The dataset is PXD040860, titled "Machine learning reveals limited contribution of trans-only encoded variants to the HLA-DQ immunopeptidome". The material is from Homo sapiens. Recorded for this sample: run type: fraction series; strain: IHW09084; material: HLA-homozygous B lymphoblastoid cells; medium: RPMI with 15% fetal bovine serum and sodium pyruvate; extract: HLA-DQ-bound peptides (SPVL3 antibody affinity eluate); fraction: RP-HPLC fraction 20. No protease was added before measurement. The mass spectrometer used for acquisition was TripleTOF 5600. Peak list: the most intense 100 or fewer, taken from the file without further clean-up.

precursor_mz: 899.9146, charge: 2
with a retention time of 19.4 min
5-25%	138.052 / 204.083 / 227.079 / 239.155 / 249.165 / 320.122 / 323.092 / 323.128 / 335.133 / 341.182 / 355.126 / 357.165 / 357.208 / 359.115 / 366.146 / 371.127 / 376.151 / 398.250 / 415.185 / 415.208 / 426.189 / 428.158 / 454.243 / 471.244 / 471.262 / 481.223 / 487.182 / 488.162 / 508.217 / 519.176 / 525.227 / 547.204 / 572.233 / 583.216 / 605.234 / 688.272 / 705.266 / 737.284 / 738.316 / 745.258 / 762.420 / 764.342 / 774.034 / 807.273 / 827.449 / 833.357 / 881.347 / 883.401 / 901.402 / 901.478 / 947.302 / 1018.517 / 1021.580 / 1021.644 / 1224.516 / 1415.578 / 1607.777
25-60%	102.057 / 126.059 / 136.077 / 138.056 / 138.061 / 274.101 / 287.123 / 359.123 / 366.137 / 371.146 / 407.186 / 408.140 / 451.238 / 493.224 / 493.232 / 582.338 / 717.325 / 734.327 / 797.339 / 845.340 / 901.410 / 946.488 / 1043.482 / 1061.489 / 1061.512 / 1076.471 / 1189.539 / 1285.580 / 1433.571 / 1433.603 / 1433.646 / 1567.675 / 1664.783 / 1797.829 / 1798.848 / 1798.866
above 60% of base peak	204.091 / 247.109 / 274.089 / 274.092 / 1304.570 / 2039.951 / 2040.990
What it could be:
1. IDKNGDGFVDQDEYIA	90%
Theoretical neutral mass: 1797.8057 Da
Precursor error: +5.0 ppm
Cleavages seen: 6 of 15
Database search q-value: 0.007
Protein match: Reticulocalbin-1 (RCN1, Q15293)
Taxon: Homo sapiens
Order not shown by the fragments: I1-K3, G5-D10, Y14-A16
Explained peaks: b12 (1304.570), b13 (1433.603), imm. Y (136.077), b13(2+) (717.325), b11 (1189.539), b10-H2O (1043.482), b10 (1061.489), b13-H2O (1415.578), b4 (471.262), b8-H2O(2+) (415.185), b3 (357.208), y6 (738.316)